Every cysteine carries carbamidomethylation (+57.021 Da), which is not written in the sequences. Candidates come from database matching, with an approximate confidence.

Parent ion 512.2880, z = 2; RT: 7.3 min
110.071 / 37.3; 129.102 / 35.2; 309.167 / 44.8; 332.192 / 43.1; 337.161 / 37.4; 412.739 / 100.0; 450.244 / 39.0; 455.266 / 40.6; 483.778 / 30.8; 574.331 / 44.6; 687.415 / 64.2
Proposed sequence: AGAHLK[GG]GGAK (90%)
Molecular formula: C43H74N16O13; Bonds covered: 4 of 9; Neutral mass: 1022.561 Da
Peak identities:
  110.07 Imm-H
  129.10 y1-H2O
  309.17 a4
  332.19 y4
  337.16 b4
  412.74 y7++
  450.24 b5
  574.33 y5
  687.42 y6

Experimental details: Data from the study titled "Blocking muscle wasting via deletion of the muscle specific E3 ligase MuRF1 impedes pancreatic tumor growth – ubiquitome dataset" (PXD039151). Sample from Mus musculus. The sample: material: tibialis anterior muscle (pooled); extract: diGly (K-ε-GG) ubiquitin remnant peptide enrichment. Protease: trypsin. Acquired on Orbitrap Fusion Lumos with HCD.